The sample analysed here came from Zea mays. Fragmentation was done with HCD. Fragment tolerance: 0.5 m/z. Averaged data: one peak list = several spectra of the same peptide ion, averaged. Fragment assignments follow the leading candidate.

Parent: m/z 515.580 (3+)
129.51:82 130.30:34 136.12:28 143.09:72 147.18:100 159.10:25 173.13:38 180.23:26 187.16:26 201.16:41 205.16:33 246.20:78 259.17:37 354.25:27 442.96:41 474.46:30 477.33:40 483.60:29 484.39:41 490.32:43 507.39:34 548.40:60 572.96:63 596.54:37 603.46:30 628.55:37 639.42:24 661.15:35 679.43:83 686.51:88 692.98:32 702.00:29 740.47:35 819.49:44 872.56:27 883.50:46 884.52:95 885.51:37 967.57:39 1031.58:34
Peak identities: 147.18 = y1+, 246.20 = y2+, 490.32 = y4+, 603.46 = y5+, 740.47 = y6+, 884.52 = y8+, 442.96 = y8++, 1031.58 = y9+, 572.96 = y10++, 702.00 = y12++, 143.09 = b2+, 885.51 = y8+ iso1
Putative peptide: AAEELM[Oxidation]GSHLDEVK
Match confidence: 0.99
Alternatives: n/a
PTMs: oxidation on M6; Chemical formula: C64H105N17O25S; Intensity explained: 37%